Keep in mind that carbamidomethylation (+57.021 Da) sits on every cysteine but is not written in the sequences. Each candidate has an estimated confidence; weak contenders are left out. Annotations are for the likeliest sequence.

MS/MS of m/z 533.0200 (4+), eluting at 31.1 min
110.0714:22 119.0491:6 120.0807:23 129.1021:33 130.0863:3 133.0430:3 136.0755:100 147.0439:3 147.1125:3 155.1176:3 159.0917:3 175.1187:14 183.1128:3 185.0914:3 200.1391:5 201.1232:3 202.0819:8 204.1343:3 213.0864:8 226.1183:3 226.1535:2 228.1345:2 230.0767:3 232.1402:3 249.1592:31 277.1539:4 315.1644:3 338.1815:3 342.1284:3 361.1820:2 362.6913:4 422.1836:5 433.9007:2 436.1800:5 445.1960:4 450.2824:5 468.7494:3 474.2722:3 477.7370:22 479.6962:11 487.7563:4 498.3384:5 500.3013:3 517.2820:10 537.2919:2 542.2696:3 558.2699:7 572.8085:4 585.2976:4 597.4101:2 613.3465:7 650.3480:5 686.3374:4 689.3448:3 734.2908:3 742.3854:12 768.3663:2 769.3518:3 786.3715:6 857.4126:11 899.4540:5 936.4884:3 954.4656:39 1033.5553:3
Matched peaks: 120.0807: imm(F); 136.0755: imm(Y); 175.1187: y1; 183.1128: int(IS-H2O); 185.0914: int(PD-CO); 200.1391: int(NI-CO); 201.1232: int(IS); 202.0819: int(SN); 213.0864: int(PD); 228.1345: int(NI); 230.0767: int(DN); 249.1592: a2; 277.1539: b2; 315.1644: int(ISN); 342.1284: int(PDE); 362.6913: y5-H2O^2; 450.2824: y3; 477.7370: y7^2; 613.3465: y4; 742.3854: y5; 857.4126: y6; 954.4656: y7
Candidates, best first:
- YLDNNKISNIPDEYFKR: 0.90
Theoretical neutral mass: 2128.0589 Da | Source protein: Lumican (LUM, P51884) | Location: 211-227 | Measured neutral mass: 2128.051 Da

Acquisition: The sample analysed here came from Homo sapiens. The method of fragmentation was HCD.